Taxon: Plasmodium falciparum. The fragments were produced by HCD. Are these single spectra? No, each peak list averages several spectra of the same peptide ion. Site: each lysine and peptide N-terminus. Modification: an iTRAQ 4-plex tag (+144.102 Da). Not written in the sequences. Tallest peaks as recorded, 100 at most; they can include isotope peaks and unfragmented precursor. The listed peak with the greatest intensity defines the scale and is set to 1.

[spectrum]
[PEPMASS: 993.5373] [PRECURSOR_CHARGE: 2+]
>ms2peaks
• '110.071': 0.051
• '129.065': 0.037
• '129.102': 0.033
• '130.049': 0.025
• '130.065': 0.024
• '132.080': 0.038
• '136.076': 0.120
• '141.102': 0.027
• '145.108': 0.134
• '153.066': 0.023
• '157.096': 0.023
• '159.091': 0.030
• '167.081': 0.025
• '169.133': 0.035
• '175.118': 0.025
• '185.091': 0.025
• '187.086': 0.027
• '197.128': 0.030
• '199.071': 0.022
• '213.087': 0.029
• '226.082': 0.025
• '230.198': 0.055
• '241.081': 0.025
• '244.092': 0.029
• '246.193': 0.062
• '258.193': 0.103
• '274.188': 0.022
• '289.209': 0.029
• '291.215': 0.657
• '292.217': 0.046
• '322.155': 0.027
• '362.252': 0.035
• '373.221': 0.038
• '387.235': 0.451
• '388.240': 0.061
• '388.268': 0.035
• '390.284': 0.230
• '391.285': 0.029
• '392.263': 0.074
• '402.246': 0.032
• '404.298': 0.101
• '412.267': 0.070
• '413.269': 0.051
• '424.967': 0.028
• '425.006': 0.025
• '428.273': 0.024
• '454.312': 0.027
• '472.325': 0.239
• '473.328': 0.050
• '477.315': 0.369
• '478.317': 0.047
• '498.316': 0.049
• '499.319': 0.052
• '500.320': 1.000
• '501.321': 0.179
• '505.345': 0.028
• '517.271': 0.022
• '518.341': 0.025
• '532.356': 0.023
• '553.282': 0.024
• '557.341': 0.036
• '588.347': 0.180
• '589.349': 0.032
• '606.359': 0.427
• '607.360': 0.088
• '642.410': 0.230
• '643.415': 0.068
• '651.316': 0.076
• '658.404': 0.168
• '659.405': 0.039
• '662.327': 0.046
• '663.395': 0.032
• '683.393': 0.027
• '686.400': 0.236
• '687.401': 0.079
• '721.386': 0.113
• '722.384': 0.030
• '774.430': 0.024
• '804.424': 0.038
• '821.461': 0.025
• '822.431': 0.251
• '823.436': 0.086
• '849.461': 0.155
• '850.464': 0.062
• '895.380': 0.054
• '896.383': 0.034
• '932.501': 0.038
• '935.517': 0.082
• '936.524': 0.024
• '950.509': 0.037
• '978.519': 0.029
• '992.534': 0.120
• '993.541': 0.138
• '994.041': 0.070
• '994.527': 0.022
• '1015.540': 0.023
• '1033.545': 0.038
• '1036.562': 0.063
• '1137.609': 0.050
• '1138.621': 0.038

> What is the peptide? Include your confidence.
IEIWYTTITDESVK, very high

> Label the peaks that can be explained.
ion	m/z
b3	500.320
y1	291.215
b2	387.235
y4	606.359
y3	477.315
y6	822.431
a3	472.325
b4	686.400
y2	390.284
y4-H2O	588.347
b3+i	501.321
a4	658.404
b5	849.461
precursor^2	993.541
cleaved tag	145.108
imm(Y)	136.076
y5	721.386
b1	258.193
y4+i	607.360
y6+i	823.436
y7	935.517
b4+i	687.401
precursor^2+i	994.041
y8	1036.562
b5+i	850.464
b2+i	388.240
a1	230.198
a3+i	473.328
y9	1137.609
y3+i	478.317
y1+i	292.217
a4+i	659.405
b7-H2O	1033.545
y6-H2O	804.424
b6-H2O	932.501
y9+i	1138.621
b6	950.509
y4-H2O+i	589.349
y5+i	722.384
imm(W)	159.091
y2+i	391.285
a5	821.461
y7+i	936.524
precursor^2+2i	994.527
y1-NH3	274.188

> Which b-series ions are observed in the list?
b1, b2, b3, b4, b5 and b6.

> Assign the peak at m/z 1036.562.
Peak at m/z 1036.562, assigned y8: the last 8 residues (TITDESVK), charge 1+.